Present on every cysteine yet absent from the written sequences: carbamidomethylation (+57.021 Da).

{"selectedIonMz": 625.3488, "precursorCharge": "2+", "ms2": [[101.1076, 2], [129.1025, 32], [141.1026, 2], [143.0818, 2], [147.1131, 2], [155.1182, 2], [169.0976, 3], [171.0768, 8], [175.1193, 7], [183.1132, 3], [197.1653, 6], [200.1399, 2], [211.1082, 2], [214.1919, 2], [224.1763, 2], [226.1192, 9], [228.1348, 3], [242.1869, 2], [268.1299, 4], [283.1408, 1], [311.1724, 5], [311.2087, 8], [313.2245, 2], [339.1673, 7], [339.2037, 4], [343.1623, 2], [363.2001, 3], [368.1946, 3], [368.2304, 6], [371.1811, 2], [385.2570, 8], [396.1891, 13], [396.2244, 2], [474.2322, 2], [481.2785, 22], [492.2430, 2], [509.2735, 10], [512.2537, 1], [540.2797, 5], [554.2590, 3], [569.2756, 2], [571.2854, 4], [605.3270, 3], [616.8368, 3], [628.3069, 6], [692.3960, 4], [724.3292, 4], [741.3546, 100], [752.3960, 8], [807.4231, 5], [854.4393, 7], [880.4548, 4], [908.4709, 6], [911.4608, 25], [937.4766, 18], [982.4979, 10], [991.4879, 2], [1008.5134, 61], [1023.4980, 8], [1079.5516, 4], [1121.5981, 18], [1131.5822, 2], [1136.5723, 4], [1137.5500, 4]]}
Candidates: unknown

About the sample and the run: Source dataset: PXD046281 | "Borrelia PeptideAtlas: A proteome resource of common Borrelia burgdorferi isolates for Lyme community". Sample source (organism): Borreliella burgdorferi. Sample details: run type: fraction series; strain: B31-5A4; extract: total proteome, high pH reversed-phase fractionation; fraction: fraction 7.